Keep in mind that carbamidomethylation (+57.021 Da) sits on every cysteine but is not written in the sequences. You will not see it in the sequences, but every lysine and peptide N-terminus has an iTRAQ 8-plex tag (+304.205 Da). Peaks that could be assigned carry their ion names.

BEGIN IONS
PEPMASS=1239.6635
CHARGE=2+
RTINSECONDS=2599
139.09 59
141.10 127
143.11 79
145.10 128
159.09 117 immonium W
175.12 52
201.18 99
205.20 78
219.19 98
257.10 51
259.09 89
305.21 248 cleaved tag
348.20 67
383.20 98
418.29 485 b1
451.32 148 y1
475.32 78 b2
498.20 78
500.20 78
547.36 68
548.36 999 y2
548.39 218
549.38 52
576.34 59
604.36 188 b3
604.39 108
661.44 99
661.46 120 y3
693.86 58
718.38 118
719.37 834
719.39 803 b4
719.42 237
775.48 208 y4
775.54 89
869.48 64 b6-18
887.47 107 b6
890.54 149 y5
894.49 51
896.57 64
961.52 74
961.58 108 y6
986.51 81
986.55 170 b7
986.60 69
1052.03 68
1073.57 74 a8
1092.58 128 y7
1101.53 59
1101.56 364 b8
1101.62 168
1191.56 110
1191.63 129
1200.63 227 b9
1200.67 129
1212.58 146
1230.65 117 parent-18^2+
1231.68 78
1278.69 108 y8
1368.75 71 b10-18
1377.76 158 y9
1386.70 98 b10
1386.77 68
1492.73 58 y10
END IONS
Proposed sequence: IGEDPAVDVWMADNLPK
Probability correct: 99%
Modifications: only the fixed ones
Calculated monoisotopic mass: 2477.3086 Da
Share of listed intensity explained: 55%
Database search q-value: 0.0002
Protein: Xaa-Pro aminopeptidase P (Ahy_B05g079414, A0A444Z9S5)
Protein positions: 87-103
Precursor neutral mass: 2477.312 Da
Residues the ladder does not order: P5-A6

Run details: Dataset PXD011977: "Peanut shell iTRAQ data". Sample species: Arachis hypogaea. Conditions of this sample: run type: fraction series; material: shell; extract: high-pH reversed-phase peptide fraction; itraq channels: mixed treatment conditions. Enzymatic digestion was performed using trypsin. Measurements were performed with TripleTOF 5600 as the instrument.